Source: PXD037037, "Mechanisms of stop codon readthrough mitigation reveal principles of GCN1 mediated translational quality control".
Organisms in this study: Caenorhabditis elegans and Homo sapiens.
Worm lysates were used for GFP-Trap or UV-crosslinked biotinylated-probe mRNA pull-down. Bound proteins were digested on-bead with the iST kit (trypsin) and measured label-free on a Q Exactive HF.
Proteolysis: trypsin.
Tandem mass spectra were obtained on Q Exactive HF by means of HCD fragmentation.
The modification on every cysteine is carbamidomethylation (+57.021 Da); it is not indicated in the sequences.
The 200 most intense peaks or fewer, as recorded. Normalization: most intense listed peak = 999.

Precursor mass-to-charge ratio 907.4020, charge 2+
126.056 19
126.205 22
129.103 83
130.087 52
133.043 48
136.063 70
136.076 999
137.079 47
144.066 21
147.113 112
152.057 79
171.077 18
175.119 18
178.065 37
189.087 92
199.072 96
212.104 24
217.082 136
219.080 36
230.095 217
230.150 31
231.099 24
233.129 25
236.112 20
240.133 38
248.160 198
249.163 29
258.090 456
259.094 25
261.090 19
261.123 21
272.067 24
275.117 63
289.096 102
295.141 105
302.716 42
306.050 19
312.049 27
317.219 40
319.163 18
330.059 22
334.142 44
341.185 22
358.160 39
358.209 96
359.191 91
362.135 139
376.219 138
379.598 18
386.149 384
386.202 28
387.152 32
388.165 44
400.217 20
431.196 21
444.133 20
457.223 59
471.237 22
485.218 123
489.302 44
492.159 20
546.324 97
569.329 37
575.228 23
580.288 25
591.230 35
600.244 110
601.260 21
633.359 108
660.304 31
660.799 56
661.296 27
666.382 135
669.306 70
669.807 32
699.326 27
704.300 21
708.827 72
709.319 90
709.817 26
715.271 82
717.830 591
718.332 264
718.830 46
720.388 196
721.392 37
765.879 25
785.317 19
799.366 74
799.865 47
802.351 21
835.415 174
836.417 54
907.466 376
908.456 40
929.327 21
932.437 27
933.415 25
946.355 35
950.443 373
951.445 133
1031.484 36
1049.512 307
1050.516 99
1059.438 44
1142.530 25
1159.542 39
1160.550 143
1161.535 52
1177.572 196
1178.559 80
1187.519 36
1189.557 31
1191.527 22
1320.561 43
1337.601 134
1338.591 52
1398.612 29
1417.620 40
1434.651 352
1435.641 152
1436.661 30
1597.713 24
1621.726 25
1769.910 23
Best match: DTYPCQVDDSSGLQTK
Confidence: 99%
Modifications: only the fixed ones
Theoretical neutral mass: 1812.7836 Da
Mass error: +3.2 ppm
Explained intensity: 75%
Taxon: Caenorhabditis elegans
Measured neutral mass: 1812.789 Da
Peak identities: 136.08: Imm-Y, 717.83: y13 2+, 258.09: PC internal, 386.15: PCQ internal, 950.44: y9, 1434.65: y13, 1049.51: y10, 718.33: y13 2+ 13C, 230.10: PC-CO internal, 248.16: y2, 1177.57: y11, 720.39: y7, 835.42: y8, 1160.55: y11-NH3, 362.14: b3-H2O, 376.22: y3, 217.08: b2, 1337.60: y12, 951.45: y9 13C, 485.22: PCQV internal, 147.11: y1, 600.24: PCQVD internal, 633.36: y6, 289.10: CQ internal, 1050.52: y10 13C, 546.32: y5, 358.21: y3-H2O, 199.07: b2-H2O, 189.09: a2, 359.19: y3-NH3, 709.32: y13-NH3 2+, 129.10: y1-H2O, 715.27: PCQVDD internal, 799.37: y14 2+, 708.83: y13-H2O 2+, 669.31: y12 2+, 836.42: y8 13C, 130.09: y1-NH3, 133.04: Imm-C(cam), 799.87: y14 2+ 13C, 137.08: Imm-Y 13C, 718.83: y13 2+ 13C2, 388.17: CQV internal, 489.30: y4, 1417.62: y13-NH3, 721.39: y7 13C, 387.15: PCQ internal 13C, 669.81: y12 2+ 13C, 660.30: y12-H2O 2+, 230.15: y2-H2O, 249.16: y2 13C, 386.20: SGLQ internal, 932.44: y9-H2O, 709.82: y13-NH3 2+ 13C, 233.13: YP-CO internal, 580.29: y11-H2O 2+, 259.09: PC internal 13C, 933.42: y9-NH3, 231.10: PC-CO internal 13C, 1597.71: y14, 261.12: YP internal, 400.22: GLQT internal